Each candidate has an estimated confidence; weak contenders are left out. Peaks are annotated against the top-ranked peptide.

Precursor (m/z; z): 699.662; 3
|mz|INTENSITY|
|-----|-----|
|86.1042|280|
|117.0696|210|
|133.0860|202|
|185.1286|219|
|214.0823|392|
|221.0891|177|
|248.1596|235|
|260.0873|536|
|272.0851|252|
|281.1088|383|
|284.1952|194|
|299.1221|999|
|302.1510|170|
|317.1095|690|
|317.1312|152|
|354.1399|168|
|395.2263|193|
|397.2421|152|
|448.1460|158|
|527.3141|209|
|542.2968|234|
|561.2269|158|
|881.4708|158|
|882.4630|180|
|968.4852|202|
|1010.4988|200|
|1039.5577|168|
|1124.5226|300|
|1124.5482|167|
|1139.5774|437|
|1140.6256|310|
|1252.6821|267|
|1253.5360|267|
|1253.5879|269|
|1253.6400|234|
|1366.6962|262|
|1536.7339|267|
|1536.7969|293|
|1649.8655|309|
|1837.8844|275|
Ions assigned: 248.1596 is y2 | 395.2263 is y3 | 542.2968 is y4 | 1010.4988 is y8 | 1124.5482 is y9 | 1253.5879 is y10 | 1536.7969 is y13 | 1649.8655 is y14 | 1837.8844 is y16 | 260.0873 is b2 | 317.1095 is b3 | 448.1460 is b4 | 561.2269 is b5 | 284.1952 is int LAV | 302.1510 is int GML
Proposed peptides: {"[Carbamidomethyl]-SDGMLAVIENETHTFFTK": "70%"}
Measured neutral mass: 2095.964 Da

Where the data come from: Enzymatic digestion was performed using trypsin.